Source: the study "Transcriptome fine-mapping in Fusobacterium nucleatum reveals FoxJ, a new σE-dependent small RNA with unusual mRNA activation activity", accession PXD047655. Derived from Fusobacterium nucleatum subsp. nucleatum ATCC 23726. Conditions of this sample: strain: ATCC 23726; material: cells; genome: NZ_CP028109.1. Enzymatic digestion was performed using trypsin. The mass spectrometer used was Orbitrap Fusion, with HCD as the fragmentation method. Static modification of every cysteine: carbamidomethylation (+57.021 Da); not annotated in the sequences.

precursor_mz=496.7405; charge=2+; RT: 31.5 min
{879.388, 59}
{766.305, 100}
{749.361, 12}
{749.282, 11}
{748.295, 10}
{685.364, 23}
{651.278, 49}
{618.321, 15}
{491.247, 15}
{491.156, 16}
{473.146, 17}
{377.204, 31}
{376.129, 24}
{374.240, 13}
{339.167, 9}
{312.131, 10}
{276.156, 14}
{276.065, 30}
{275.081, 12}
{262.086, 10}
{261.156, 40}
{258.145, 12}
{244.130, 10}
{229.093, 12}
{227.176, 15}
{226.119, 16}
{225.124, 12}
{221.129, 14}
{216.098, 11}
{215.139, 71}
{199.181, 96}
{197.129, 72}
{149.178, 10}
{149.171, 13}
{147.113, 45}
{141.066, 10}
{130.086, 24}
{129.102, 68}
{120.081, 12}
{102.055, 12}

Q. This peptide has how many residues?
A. 8 amino acid residues.

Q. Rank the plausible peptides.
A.
#1 ILDCNTEK: confident, 99%

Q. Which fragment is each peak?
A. immonium E = 102.055, y1-18 = 129.102, y1-17 = 130.086, y1 = 147.113, a2 = 199.181, int(NT) = 216.098, b2 = 227.176, y2-18 = 258.145, int(CN) = 275.081, int(DC) = 276.065, y2 = 276.156, int(CNT) = 376.129, y3 = 377.204, int(DCNT) = 491.156, y4 = 491.247, y5 = 651.278, y6-18 = 748.295, y6-17 = 749.282, y6 = 766.305, y7 = 879.388